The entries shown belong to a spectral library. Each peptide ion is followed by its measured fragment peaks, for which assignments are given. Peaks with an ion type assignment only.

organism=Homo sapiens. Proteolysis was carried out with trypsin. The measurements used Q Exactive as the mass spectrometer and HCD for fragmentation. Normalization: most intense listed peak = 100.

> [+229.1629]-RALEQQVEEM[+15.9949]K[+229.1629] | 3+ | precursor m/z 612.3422
230.170:44 <intact tag>
350.220:28 <b4++>
376.275:39 <y1>
386.271:8 <b1>
414.250:30 <b5++>
440.282:15 <b2-NH3>
459.312:49 <y2-CH4SO>
469.766:7 <b6-NH3++>
478.279:100 <b6++>
505.301:9 <y2-H2O>
523.311:9 <y2>
527.814:28 <b7++>
553.366:25 <b3-NH3>
583.821:4 <b8-NH3++>
588.354:45 <y3-CH4SO>
591.008:75 <p-CH4SO+++>
592.335:43 <b8++>
656.856:12 <b9++>
682.408:22 <b4-NH3>
699.440:17 <b4>
717.398:64 <y4-CH4SO>
781.394:9 <y4>
810.470:18 <b5-NH3>
816.467:23 <y5-CH4SO>
827.494:22 <b5>
927.561:14 <a6>
938.525:10 <b6-NH3>
955.551:28 <b6>
1183.659:4 <b8>
Certainty: 99%

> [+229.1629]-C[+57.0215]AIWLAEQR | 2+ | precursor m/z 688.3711
158.092:12 <y1-NH3>
159.092:20 <immonium W>
175.119:38 <y1>
201.087:3 <internal AE>
230.170:100 <intact tag>
286.151:10 <y2-NH3>
300.171:5 <internal IW>
303.178:46 <y2>
362.205:21 <a1>
371.208:5 <internal AIW>
390.201:29 <b1>
433.244:12 <a2>
461.238:34 <b2>
484.292:3 <internal AIWL>
546.325:11 <a3>
574.322:61 <b3>
616.338:4 <y5>
732.410:11 <a4>
760.400:40 <b4>
802.421:7 <y6>
873.485:18 <b5>
915.503:4 <y7>
944.521:6 <b6>
986.543:12 <y8>
1073.561:6 <b7>
Certainty: 99%